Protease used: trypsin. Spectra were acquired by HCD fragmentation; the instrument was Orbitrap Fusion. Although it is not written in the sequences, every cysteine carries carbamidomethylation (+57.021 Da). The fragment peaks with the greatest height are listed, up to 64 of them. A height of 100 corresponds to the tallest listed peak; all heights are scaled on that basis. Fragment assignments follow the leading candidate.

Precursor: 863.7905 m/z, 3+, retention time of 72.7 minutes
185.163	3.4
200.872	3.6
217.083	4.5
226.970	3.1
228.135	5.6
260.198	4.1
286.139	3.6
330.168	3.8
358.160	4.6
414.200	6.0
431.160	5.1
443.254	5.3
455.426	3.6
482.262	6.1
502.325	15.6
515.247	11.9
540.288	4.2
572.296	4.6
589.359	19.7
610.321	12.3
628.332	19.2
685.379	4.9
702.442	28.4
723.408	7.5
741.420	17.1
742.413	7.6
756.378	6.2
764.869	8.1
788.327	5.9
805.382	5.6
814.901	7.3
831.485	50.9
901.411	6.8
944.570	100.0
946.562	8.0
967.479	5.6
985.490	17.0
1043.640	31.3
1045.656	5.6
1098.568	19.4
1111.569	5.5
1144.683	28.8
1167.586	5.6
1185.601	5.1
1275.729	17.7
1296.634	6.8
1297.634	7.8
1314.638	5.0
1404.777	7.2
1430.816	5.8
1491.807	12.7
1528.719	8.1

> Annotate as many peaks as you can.
260.198 y2
502.325 y4
589.359 y5
702.442 y6
831.485 y7
944.570 y8
1043.640 y9
1144.683 y10
1275.729 y11
1404.777 y12
1491.807 y13
286.139 b3
414.200 b4
515.247 b5
628.332 b6
741.420 b7
985.490 b9
1098.568 b10
1185.601 b11
1314.638 b12
610.321 b6-H2O
723.408 b7-H2O
967.479 b9-H2O
1167.586 b11-H2O
1296.634 b12-H2O
1297.634 b12-NH3
1528.719 b14-H2O
217.083 SE internal
228.135 VQ internal
330.168 Q[Deamidated]IS internal
358.160 LDQ[Deamidated] internal
443.254 TLLD internal

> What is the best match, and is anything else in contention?
ADVQTLLDQ[Deamidated]ISEMTVIELSELLK
Match confidence: 95%

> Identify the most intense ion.
The ion observed at m/z 944.570 is y8. It represents the last 8 residues (IELSELLK), charge 1+.